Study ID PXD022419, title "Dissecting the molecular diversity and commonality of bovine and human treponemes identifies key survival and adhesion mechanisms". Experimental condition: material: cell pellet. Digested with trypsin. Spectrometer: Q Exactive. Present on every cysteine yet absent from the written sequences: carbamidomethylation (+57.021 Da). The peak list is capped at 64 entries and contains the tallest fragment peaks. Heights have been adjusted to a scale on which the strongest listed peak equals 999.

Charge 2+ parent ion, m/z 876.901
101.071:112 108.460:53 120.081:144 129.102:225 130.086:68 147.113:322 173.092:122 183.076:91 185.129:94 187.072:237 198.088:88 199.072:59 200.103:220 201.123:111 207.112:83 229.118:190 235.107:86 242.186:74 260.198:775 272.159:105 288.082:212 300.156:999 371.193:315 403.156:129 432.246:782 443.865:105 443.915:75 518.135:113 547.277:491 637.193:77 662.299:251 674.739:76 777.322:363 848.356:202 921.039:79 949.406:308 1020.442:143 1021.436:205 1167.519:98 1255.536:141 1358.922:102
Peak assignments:
| m/z | ion |
|---|---|
| 300.156 | b3 |
| 432.246 | y4 |
| 260.198 | y2 |
| 547.277 | y5 |
| 777.322 | y7 |
| 147.113 | y1 |
| 371.193 | b4 |
| 949.406 | y9 |
| 662.299 | y6 |
| 187.072 | b2 |
| 129.102 | y1-H2O |
| 200.103 | int. AQ |
| 288.082 | int. DDG |
| 848.356 | y8 |
| 229.118 | int. DI |
| 120.081 | imm. F |
| 1020.442 | y10 |
| 173.092 | int. AT |
| 101.071 | imm. Q |
| 201.123 | int. DI-CO |
| 272.159 | a3 |
| 1167.519 | y11 |
| 185.129 | int. IA |
| 235.107 | int. SF |
| 207.112 | int. SF-CO |
| 242.186 | y2-H2O |
| 130.086 | y1-NH3 |
Peptide: ADIAQSFATADDDGDIK 99%
Molecular formula: C73H113N19O31; Calculated mass: 1751.7850 Da; Intensity explained: 84%; Observed mass: 1751.787 Da; Order taken from the database: A1-D2, Q5-S6, G14-D15